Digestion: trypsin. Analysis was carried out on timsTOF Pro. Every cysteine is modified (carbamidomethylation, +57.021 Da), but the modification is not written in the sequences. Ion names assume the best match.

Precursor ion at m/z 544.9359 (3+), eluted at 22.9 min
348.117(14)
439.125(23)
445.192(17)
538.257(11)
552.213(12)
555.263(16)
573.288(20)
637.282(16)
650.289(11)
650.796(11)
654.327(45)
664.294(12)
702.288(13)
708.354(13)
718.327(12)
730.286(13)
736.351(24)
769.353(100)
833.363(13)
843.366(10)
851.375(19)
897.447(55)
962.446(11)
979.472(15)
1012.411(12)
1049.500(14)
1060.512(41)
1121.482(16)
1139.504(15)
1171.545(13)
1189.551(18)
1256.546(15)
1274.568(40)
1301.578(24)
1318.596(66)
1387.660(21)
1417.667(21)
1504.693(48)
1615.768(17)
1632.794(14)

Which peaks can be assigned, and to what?
654.327 y5
769.353 y6
897.447 y7
1060.512 y8
1189.551 y9
1318.596 y10
1417.667 y11
1504.693 y12
573.288 b5
736.351 b6
979.472 b8
1139.504 b9
1171.545 y9-H2O
1301.578 y10-NH3
650.796 y10-H2O++
962.446 b8-NH3
1121.482 b9-H2O
708.354 a6
1632.794 parent
439.125 DCY internal
445.192 SVEE internal
552.213 DCYL internal

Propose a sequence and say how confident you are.
KSVEEYKDCYLAK - confident, 99%

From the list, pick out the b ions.
b5, b6, b8 and b9.